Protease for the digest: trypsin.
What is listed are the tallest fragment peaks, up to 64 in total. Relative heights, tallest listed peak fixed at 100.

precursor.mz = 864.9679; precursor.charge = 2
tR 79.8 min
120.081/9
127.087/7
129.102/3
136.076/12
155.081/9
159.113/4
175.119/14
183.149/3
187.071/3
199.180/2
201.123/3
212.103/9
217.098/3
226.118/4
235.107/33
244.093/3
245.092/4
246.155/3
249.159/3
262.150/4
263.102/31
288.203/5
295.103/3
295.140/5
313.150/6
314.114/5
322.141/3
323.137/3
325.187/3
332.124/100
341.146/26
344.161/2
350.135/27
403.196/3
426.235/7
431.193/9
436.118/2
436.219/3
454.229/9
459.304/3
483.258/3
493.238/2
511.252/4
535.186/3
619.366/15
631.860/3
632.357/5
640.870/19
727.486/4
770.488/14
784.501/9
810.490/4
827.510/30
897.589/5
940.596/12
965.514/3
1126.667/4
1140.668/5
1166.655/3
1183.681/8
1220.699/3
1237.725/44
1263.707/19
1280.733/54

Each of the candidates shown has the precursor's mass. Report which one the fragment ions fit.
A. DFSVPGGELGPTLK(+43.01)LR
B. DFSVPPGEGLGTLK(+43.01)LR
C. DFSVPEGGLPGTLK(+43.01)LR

DFSVPGGELGPTLK(+43.01)LR, choice A. Matches (b and y ions) = 12 for A, 8 for B and 10 for C.

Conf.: 0.90
Ions assigned: 120.081 is immonium F | 127.087 is internal PG-CO | 155.081 is internal PG | 175.119 is y1+ | 187.071 is internal GE | 212.103 is internal PGG | 235.107 is a2+ | 244.093 is internal GGE | 245.092 is b2-H2O+ | 263.102 is b2+ | 288.203 is y2+ | 322.141 is a3+ | 332.124 is b3-H2O+ | 341.146 is internal PGGE | 350.135 is b3+ | 431.193 is b4-H2O+ | 454.229 is internal PGGEL | 459.304 is y3+ | 511.252 is internal PGGELG | 631.860 is y12-H2O++ | 632.357 is y12-NH3++ | 640.870 is y12++ | 770.488 is y6+ | 810.490 is y7-NH3+ | 827.510 is y7+ | 940.596 is y8+ | 1126.667 is y10+ | 1166.655 is y11-NH3+ | 1183.681 is y11+ | 1263.707 is y12-NH3+ | 1280.733 is y12+